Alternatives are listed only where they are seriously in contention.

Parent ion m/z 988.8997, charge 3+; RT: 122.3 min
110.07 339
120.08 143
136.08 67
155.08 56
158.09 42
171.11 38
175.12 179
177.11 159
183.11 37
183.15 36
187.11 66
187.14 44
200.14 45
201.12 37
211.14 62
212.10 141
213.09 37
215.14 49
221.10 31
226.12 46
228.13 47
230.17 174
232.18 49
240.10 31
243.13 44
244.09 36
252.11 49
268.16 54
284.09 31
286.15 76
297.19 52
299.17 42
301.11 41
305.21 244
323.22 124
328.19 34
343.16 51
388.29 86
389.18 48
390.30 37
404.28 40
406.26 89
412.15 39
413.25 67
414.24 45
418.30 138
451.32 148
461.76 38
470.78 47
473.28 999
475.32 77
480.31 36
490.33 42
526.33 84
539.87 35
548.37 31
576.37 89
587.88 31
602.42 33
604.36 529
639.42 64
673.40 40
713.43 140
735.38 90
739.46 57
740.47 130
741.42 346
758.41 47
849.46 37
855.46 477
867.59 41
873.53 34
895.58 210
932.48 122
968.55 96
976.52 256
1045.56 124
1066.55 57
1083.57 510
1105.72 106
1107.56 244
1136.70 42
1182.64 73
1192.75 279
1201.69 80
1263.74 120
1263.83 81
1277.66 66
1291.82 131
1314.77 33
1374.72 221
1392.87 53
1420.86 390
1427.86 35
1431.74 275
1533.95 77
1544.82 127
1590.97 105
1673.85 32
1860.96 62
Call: (+304.21)-TGK(+304.21)PLSVELGPGIMGAIFDGIQR
Certainty: confident, 99%
Error: +0.3 ppm | Cleavages seen: 14 of 22 | From protein: V-type proton ATPase catalytic subunit A (Atp6v1a, P50516) | Organism: Mus musculus | Precursor neutral mass: 2963.677 Da | Order not fixed by the main ion series: G2-K3, P4-L5, G12-I13, G15-I17, F18-D19, G20-Q22
Fragment assignments: y4 (473.28), b8 (1420.86), b6 (1192.75), y14 (1431.74), y9 (976.52), y10 (1107.56), cleaved tag (305.21), y13 (1374.72), b3 (895.58), y1 (175.12), immonium F (120.08), GPG internal (212.10), b7 (1291.82), y15 (1544.82), b5 (1105.72), b10 (1590.97), y6 (735.38), b1 (406.26), a7 (1263.83), b9 (1533.95), y2-NH3 (286.15), y12 (1277.66), LGP internal (268.16), a8 (1392.87), GIQ internal (299.17), y1-NH3 (158.09), a3 (867.59), y16 (1673.85), b6-H2O^2 (587.88)

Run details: This sample is of Mus musculus origin. Conditions of this sample: material: chondrocytes; extract: total protein (unenriched); fraction: 08. Digestion was done with trypsin. Mass spectrometer: Orbitrap Fusion Lumos.